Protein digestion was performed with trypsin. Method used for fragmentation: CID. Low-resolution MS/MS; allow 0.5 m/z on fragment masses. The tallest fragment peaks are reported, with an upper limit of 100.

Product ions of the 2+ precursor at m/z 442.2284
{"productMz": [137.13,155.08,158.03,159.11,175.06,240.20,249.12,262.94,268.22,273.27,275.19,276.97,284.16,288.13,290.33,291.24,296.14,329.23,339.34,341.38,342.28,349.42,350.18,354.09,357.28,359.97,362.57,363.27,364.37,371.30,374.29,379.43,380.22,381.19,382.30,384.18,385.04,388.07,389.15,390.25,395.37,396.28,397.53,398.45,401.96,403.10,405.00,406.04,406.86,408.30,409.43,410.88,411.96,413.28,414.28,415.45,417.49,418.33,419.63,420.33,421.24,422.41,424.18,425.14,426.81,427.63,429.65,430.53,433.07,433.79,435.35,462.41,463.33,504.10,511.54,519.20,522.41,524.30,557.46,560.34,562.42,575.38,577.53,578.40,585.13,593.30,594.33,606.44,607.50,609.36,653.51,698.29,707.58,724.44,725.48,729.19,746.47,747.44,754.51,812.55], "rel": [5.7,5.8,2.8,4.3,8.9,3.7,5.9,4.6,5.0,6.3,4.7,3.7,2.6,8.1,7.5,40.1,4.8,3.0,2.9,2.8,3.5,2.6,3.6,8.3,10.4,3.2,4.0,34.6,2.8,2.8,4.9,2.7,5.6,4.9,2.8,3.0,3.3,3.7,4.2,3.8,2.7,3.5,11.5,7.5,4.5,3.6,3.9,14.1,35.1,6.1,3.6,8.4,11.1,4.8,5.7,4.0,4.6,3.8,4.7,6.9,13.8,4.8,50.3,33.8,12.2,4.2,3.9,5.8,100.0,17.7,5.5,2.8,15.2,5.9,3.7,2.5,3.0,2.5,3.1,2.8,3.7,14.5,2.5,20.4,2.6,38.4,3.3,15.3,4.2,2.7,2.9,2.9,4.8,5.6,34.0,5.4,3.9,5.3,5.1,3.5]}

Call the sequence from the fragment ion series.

With m/z 442.2284 and charge 2+, the precursor has a neutral mass of 882.442 Da.

y series, C-terminal end first, starting from the mass of water plus a proton (19.018):
y 291.24: +272.22 = residues left unassigned
y 463.33: +172.09 = possibly A + T, or D + G
y 578.40: +115.07 = D
y 725.48: +147.08 = F
y 812.55: +87.07 = S
Beyond the last y ion, up to the whole peptide (MH+): 70.90 = A

b ladder, starting at 1.007 for a proton, read from the N-terminus:
b2 159.11: +158.10 = possibly A + S, or G + T
b4 421.24: +262.13 = possibly D + F, or D + M(+15.99), or M + M, or V + Y
b6 593.30: +172.06 = possibly A + T, or D + G
MH+ minus water minus the last b ion: 272.14 = residues left unassigned

What the steps support is ASFD[gap 172.06][gap 272.22]; they leave the rest open.

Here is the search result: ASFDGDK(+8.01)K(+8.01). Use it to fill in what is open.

Gap 172.06 -> GD (172.048)
Gap 272.22 -> K(+8.01)K(+8.01) (272.218)
The peptide's calculated mass is 882.442 Da.

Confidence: 99%
Fragment assignments:
mz,ion
159.11,b2
273.27,y2-H2O
288.13,b3-H2O
291.24,y2
363.27,y6 2+
406.86,y7 2+
421.24,b4
422.41,b4 13C
433.07,prec-H2O 2+
463.33,y4
560.34,y5-H2O
575.38,b6-H2O
578.40,y5
593.30,b6
594.33,b6 13C
725.48,y6
812.55,y7